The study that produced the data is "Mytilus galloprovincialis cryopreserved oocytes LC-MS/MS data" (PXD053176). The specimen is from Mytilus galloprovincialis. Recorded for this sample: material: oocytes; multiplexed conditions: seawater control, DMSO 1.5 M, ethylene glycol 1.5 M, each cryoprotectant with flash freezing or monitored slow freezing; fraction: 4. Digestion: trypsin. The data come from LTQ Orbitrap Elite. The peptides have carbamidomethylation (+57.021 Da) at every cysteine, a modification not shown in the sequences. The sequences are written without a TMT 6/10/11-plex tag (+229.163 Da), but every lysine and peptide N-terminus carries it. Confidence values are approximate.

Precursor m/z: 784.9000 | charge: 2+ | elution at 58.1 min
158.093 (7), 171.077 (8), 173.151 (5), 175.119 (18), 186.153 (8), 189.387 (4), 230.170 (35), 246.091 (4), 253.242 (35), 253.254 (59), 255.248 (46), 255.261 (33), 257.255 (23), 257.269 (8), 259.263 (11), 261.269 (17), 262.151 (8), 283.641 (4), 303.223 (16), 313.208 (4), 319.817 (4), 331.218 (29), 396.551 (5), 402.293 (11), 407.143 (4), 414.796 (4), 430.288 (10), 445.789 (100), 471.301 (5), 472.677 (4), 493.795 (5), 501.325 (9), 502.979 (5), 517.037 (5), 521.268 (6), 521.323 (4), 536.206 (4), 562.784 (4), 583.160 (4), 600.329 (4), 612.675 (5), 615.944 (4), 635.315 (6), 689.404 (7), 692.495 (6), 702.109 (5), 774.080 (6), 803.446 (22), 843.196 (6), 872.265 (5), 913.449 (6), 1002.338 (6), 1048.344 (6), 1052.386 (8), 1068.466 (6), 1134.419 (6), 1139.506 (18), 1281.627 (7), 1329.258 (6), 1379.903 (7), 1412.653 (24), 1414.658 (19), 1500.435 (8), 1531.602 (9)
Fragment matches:
- y1-NH3, 158.093
- y1, 175.119
- tag ion, 230.170
- y2, 262.151
- a1, 303.223
- b1, 331.218
- a2, 402.293
- b2, 430.288
- b3, 501.325
- y5, 521.268
- y6, 635.315
- b5, 689.404
- b6, 803.446
- y10, 1068.466
- y11, 1139.506
Possible identities:
- TVASTNMNATSSR: 99%
Cleavages seen: 9 of 12
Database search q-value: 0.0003
Precursor neutral mass: 1567.785 Da
Residues whose order the peaks leave open: S4-T5, A9-S11